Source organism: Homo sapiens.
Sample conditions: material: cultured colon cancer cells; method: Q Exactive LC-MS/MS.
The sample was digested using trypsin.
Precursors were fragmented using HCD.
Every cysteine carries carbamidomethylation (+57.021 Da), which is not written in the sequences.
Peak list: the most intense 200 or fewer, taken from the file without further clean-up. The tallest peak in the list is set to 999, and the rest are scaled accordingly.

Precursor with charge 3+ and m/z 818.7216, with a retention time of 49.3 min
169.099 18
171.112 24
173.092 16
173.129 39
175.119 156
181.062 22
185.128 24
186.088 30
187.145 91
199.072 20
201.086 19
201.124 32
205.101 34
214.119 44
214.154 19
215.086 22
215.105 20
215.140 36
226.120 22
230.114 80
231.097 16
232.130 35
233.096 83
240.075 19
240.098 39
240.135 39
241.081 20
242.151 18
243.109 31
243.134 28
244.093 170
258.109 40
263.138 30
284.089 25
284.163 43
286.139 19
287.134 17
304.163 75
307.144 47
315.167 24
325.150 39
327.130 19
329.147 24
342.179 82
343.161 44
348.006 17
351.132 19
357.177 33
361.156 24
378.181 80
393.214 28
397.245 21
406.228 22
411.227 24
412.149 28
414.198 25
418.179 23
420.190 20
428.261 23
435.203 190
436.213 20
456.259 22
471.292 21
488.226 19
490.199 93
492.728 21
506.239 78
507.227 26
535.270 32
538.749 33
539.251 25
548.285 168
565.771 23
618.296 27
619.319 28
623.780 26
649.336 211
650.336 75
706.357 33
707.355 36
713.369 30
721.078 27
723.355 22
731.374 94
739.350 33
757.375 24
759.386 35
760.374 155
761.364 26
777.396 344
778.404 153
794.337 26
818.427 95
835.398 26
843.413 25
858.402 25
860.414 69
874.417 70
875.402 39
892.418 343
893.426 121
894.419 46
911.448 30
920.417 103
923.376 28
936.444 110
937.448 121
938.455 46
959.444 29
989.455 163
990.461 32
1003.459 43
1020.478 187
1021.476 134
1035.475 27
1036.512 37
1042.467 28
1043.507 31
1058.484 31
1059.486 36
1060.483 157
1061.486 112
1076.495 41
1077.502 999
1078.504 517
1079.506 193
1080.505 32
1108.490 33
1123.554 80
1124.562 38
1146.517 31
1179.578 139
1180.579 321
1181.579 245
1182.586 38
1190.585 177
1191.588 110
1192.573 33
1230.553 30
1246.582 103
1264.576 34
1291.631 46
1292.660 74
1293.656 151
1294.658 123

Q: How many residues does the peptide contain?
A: Residues: 21.

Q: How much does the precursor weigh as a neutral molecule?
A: Subtract 1.00728 from the m/z and multiply the result by 3: 2453.143 Da.

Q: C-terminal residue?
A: Arginine, i.e. R.

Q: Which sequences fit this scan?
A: MTQEKLEESSTIGQDQTLMER 0.99

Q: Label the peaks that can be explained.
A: y1 (175.12); y2 (304.16); y3 (435.20); y4 (548.29); y5 (649.34); y6 (777.40); y7 (892.42); y8 (1020.48); y9 (1077.50); y10 (1190.59); y11 (1291.63); b2 (233.10); b3 (361.16); b4 (490.20); b5 (618.30); b6 (731.37); b7 (860.41); b8 (989.46); b9 (1076.50); b9(2+) (538.75); b11 (1264.58); y2-17 (287.13); y3-17 (418.18); y6-18 (759.39); y6-17 (760.37); y7-18 (874.42); y7-17 (875.40); y8-17 (1003.46); y9-17 (1060.48); b2-18 (215.09); b6-18 (713.37); b9-18 (1058.48); b9-17 (1059.49); b10-17 (1146.52); b11-18 (1246.58); b11-18(2+) (623.78); a2 (205.10); int IG (171.11); int GQ (186.09); int TI-28 (187.15); int TI (215.14); int TQ (230.11); int QE-18 (240.10); int LE (243.13); int QD (244.09); int QE (258.11); int IGQD (414.20); b9(2+) isotope (539.25); y5 isotope (650.34); y6 isotope (778.40); y7 isotope (893.43); b8 isotope (990.46); y8 isotope (1021.48); y9-17 isotope (1061.49); y9 isotope (1078.50); y9 2nd isotope (1079.51); y9 3rd isotope (1080.51); y10 isotope (1191.59)